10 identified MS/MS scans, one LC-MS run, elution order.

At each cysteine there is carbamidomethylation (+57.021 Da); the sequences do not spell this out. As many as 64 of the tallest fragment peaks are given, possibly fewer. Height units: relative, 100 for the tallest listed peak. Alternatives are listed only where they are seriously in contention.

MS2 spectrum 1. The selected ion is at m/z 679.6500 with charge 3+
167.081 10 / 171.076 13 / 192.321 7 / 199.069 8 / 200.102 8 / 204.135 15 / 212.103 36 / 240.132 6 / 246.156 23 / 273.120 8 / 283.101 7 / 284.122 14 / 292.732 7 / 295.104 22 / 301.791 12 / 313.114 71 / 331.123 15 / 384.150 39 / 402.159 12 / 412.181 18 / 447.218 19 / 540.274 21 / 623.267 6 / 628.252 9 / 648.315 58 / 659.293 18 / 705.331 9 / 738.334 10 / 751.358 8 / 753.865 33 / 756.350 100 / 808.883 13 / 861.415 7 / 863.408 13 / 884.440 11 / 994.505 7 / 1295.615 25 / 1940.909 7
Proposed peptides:
#1 ESNAQPNPGEQKPPDGGEGK as its M+1 isotope, probability 0.99
Peak annotations:
y2 +GK: 204.135
y5 +GGE: 447.218
y7 +PD: 659.293
y8 +P: 756.350
y9 +K: 884.440
y13: 1295.615
y13^2+: 648.315
y14^2+ +N: 705.331
y15^2+ +P: 753.865
b3 +ESN: 331.123
b4 +A: 402.159
y8-H2O: 738.334
y10-H2O: 994.505
y16-H2O^2+: 808.883
b2-H2O: 199.069
b3-H2O: 313.114
b4-H2O: 384.150
int. AQ: 200.102
int. PN: 212.103
int. SNA: 273.120
int. PGE: 284.122
int. PGEQ: 412.181
int. PGEQK: 540.274

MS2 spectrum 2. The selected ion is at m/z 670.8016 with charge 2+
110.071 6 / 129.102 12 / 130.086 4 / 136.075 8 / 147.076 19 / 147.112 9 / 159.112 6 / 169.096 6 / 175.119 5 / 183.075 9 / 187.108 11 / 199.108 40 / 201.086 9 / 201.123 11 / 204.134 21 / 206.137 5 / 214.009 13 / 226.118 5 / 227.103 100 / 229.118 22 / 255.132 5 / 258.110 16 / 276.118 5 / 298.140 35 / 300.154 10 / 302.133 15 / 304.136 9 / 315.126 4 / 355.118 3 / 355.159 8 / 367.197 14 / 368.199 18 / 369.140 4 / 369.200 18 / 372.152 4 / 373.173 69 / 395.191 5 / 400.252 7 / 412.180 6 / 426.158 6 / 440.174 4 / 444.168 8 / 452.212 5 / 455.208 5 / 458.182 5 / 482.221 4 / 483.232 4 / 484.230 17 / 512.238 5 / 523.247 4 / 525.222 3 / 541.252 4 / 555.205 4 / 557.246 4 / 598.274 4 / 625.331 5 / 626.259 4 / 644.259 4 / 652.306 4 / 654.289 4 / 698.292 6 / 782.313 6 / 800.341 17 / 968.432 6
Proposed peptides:
#1 VEAEGADAGPAPEAG, probability 0.99
Peak annotations:
y2 +AG: 147.076
y3 +E: 276.118
y4 +P: 373.173
y6 +PA: 541.252
y7 +G: 598.274
b2 +VE: 229.118
b3 +A: 300.154
b6 +EGA: 557.246
b9 +DAG: 800.341
b11 +PA: 968.432
y3-H2O: 258.110
y4-H2O: 355.159
y6-H2O: 523.247
a2: 201.123
int. AGP: 226.118
int. APE: 298.140
int. GADA: 315.126
int. PAPE: 395.191

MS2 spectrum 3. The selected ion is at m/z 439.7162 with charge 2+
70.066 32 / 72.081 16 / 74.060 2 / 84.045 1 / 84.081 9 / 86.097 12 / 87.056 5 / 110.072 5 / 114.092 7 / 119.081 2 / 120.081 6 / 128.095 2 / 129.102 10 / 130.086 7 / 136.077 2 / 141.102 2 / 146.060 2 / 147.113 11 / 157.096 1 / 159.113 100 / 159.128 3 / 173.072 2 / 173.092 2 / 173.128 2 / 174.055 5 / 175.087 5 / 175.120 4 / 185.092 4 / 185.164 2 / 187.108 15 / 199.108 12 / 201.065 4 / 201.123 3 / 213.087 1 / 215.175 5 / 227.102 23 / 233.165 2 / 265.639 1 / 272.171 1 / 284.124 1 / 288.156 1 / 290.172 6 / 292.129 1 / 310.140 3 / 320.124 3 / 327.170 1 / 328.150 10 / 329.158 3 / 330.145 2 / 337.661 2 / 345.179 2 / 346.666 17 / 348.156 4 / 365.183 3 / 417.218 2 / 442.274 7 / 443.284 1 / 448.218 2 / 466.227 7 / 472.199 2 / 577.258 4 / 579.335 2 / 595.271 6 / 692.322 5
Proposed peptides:
#1 SVPETW(diox)K, probability 0.90
Peak annotations:
y1 +K: 147.113
y2 +W(diox): 365.183
y3 +T: 466.227
y4 +E: 595.271
y5 +P: 692.322
y5^2+: 346.666
b2 +SV: 187.108
y1-H2O: 129.102
y1-NH3: 130.086
y2-NH3: 348.156
y3-H2O: 448.218
y4-H2O: 577.258
y5-H2O^2+: 337.661
a2: 159.113
int. PE-CO: 199.108
int. PE: 227.102
int. TW(diox)-CO: 292.129
int. PET-H2O: 310.140
int. TW(diox): 320.124
int. PET: 328.150
immonium P: 70.066
immonium V: 72.081
immonium T: 74.060
immonium E-H2O: 84.045
immonium K-NH3: 84.081

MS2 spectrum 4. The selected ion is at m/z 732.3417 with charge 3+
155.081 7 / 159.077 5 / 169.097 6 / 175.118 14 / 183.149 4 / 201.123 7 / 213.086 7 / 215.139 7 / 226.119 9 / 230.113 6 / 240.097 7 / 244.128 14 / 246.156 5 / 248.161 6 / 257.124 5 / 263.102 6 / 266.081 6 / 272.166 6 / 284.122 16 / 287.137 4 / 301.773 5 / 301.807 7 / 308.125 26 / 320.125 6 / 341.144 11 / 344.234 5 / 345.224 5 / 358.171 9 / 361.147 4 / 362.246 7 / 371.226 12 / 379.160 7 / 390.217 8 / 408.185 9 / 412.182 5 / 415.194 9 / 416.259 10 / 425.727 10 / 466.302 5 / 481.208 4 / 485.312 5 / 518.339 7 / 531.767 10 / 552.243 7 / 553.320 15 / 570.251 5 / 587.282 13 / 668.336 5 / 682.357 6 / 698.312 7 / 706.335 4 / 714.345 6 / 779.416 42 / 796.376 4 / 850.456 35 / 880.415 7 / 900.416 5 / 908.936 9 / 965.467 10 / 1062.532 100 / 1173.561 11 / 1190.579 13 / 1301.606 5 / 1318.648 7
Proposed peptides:
#1 SGYAGPADGTQQPDAPEHAVAR, probability 0.99
Peak annotations:
y1 +R: 175.118
y2 +A: 246.156
y3 +V: 345.224
y4 +A: 416.259
y5 +H: 553.320
y6 +E: 682.357
y7 +P: 779.416
y7^2+: 390.217
y8 +A: 850.456
y8^2+: 425.727
y9 +D: 965.467
y10 +P: 1062.532
y10^2+: 531.767
y11 +Q: 1190.579
y12 +Q: 1318.648
y15^2+ +DGT: 796.376
y17^2+ +PA: 880.415
y18^2+ +G: 908.936
b3 +SGY: 308.125
b4 +A: 379.160
y11-NH3: 1173.561
y11-NH3^2+: 587.282
y12-NH3: 1301.606
y18-NH3^2+: 900.416
b4-H2O: 361.147
int. GP: 155.081
int. GT: 159.077
int. PA: 169.097
int. PD: 213.086
int. QP: 226.119
int. TQ: 230.113
int. QQ: 257.124
int. PAD: 284.122
int. GTQ: 287.137
int. QPD: 341.144
int. TQQ: 358.171
int. QPDA: 412.182
int. GTQQ: 415.194
int. PADGTQ: 570.251

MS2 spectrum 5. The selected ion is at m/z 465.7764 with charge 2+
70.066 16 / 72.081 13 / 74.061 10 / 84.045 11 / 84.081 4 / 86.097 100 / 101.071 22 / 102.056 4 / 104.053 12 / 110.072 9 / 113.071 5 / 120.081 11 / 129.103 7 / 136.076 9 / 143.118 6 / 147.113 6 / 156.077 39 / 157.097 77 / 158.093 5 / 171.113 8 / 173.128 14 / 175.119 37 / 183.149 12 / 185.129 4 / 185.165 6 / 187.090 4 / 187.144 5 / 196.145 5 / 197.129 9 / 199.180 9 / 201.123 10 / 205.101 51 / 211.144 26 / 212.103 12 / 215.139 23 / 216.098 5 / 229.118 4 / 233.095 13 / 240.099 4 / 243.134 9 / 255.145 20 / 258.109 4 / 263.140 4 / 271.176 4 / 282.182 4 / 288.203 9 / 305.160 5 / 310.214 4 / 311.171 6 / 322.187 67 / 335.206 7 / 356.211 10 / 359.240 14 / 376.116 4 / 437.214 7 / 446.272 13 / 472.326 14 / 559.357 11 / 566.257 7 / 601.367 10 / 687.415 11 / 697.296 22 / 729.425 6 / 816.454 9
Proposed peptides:
#1 LSQELALR as its M+1 isotope, probability 0.99
Peak annotations:
y1 +R: 175.119
y2 +L: 288.203
y3 +A: 359.240
y4 +L: 472.326
y5 +E: 601.367
y6 +Q: 729.425
y7 +S: 816.454
b2 +LS: 201.123
y1-NH3: 158.093
y2-NH3: 271.176
y6-H2O^2+: 356.211
b3-H2O: 311.171
a2: 173.128
immonium E-H2O: 84.045
immonium L/I: 86.097
immonium Q: 101.071
immonium E: 102.056

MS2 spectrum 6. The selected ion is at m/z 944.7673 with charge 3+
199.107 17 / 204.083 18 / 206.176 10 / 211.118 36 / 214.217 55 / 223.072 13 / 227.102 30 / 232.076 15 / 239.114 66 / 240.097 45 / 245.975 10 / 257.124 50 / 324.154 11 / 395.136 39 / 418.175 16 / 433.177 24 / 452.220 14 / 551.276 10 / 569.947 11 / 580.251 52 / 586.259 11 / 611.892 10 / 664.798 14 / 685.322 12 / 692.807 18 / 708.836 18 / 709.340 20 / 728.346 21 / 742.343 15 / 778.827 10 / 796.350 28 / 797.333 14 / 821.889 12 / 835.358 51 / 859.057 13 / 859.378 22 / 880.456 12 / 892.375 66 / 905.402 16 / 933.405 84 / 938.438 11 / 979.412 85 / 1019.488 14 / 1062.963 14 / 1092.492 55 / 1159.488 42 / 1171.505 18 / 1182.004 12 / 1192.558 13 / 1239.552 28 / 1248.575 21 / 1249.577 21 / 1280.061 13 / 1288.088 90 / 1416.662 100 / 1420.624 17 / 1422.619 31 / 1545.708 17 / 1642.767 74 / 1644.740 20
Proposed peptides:
#1 QQPPEGATNEHPEPAGVLSGPGSVCCR as its M+1 isotope, probability 0.90
Peak annotations:
y7: 835.358
y7^2+: 418.175
y8 +G: 892.375
y9 +S: 979.412
y10 +L: 1092.492
y12 +GV: 1248.575
y14 +PA: 1416.662
y14^2+: 708.836
y15 +E: 1545.708
y16 +P: 1642.767
y16^2+: 821.889
y24^2+: 1239.552
y25^2+ +P: 1288.088
y25^3+: 859.057
b2 +QQ: 257.124
b2-H2O: 239.114
b2-NH3: 240.097
b9-H2O: 905.402
b11-H2O: 1171.505
b11-H2O^2+: 586.259
parent-H2O^3+: 938.438
int. PE-CO: 199.107
int. PE: 227.102
int. PPE: 324.154
y14^2+ M+1: 709.340
y12 M+1: 1249.577

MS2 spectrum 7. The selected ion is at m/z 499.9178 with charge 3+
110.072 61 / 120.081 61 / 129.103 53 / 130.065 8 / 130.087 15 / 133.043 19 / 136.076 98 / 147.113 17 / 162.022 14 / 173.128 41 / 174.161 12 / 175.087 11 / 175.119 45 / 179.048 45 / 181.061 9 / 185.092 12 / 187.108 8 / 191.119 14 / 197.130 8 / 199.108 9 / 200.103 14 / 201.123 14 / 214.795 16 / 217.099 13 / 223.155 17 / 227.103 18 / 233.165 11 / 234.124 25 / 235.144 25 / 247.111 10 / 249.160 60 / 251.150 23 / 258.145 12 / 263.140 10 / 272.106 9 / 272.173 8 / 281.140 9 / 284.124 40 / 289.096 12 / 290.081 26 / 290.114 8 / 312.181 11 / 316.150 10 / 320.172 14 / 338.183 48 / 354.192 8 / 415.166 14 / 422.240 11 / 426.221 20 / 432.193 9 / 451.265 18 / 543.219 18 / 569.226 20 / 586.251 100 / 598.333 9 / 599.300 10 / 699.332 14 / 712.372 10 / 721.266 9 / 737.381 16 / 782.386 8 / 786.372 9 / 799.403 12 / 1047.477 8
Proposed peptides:
#1 SLHLFNSICNHR, probability 0.99
Peak annotations:
y1 +R: 175.119
y2 +H: 312.181
y3 +N: 426.221
y4 +C: 586.251
y5 +I: 699.332
y6 +S: 786.372
y8 +FN: 1047.477
b2 +SL: 201.123
b3 +H: 338.183
b4 +L: 451.265
b5 +F: 598.333
b6 +N: 712.372
b7 +S: 799.403
y4-NH3: 569.226
b3-H2O: 320.172
b7-NH3: 782.386
a2: 173.128
immonium H: 110.072
immonium F: 120.081
immonium C(cam): 133.043

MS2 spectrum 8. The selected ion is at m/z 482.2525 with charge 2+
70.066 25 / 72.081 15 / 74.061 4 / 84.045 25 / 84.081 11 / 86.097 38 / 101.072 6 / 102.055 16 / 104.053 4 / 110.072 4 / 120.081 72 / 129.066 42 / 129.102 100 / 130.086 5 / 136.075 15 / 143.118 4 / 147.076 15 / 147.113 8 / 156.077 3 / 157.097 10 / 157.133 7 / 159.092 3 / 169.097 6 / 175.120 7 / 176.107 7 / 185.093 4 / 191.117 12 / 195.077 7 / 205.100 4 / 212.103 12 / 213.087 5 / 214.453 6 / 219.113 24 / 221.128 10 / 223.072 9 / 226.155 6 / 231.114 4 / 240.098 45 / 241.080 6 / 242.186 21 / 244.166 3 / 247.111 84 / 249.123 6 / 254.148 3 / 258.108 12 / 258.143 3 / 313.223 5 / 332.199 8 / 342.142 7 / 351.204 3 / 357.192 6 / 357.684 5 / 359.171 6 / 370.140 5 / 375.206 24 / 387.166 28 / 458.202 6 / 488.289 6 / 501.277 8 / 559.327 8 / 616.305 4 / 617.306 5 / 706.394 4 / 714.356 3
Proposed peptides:
#1 EQFALKPM, probability 0.99
Peak annotations:
y2 +PM: 247.111
y3 +K: 375.206
y4 +L: 488.289
y5 +A: 559.327
y6 +F: 706.394
b2 +EQ: 258.108
b2-H2O: 240.098
b2-NH3: 241.080
b3-H2O: 387.166
b4-H2O: 458.202
a1: 102.055
int. FA-CO: 191.117
int. FA: 219.113
int. KP: 226.155
int. LK: 242.186
int. ALK: 313.223
int. FAL: 332.199
immonium P: 70.066
immonium E-H2O: 84.045
immonium K-NH3: 84.081
immonium L/I: 86.097
immonium Q: 101.072
immonium M: 104.053
immonium F: 120.081

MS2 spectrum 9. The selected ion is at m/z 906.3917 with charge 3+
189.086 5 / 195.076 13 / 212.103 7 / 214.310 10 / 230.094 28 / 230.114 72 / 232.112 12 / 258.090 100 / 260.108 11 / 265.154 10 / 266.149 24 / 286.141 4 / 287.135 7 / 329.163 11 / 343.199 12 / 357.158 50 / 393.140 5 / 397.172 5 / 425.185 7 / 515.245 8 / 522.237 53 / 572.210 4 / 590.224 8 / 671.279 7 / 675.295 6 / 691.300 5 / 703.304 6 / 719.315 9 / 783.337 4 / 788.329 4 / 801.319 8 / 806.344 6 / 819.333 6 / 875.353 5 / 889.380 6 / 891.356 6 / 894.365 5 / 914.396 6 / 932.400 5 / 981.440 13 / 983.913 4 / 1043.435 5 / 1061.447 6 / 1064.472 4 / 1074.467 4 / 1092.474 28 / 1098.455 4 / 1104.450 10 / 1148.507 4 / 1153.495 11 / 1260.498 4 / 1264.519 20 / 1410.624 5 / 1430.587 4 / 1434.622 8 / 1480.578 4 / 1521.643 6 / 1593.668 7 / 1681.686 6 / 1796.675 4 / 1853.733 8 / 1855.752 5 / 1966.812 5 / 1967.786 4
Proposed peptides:
#1 TQLGDCSGIGDPTHYGYSTGQPCVF, probability 0.90
Peak annotations:
y2 +VF: 265.154
y3 +C: 425.185
y4 +P: 522.237
b2 +TQ: 230.114
b3 +L: 343.199
b5 +GD: 515.245
b8 +CSG: 819.333
b9 +I: 932.400
b11 +GD: 1104.450
b21^2+: 1098.455
b2-H2O: 212.103
b8-H2O: 801.319
b9-H2O: 914.396
int. LGD: 286.141
int. TGQ: 287.135
int. PCV: 357.158
int. PTHYGY: 719.315

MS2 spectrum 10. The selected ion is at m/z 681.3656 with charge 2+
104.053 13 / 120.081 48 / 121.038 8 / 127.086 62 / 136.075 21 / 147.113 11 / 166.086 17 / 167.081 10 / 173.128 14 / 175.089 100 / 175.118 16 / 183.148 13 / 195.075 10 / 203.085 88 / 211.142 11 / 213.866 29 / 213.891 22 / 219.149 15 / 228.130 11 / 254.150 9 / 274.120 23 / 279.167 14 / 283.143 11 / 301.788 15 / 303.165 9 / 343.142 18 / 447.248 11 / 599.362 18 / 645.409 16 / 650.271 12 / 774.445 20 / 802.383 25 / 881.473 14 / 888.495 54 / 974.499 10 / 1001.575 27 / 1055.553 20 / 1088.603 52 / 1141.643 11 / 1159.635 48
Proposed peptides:
#1 AMASINERPIIF, probability 0.99
Peak annotations:
y1 +F: 166.086
y2 +I: 279.167
y5 +RPI: 645.409
y6 +E: 774.445
y7 +N: 888.495
y8 +I: 1001.575
y9 +S: 1088.603
y10 +A: 1159.635
b2 +AM: 203.085
b3 +A: 274.120
y10-H2O: 1141.643
b4-H2O: 343.142
a2: 175.089
int. PI-CO: 183.148
int. PI: 211.142
immonium M: 104.053
immonium F: 120.081

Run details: The study covers Bos taurus and Mus musculus. Proteins digested with trypsin/LysC on paramagnetic beads; retinal sections dissolved in SDS/Tris; C18 trap and HSS T3 column, 90 min gradient; Q Exactive HF DDA, positive mode. Conditions of this sample: material: retina serial section; section number: 3. Enzyme used for proteolysis: trypsin. Recorded with HCD fragmentation (instrument: Q Exactive HF).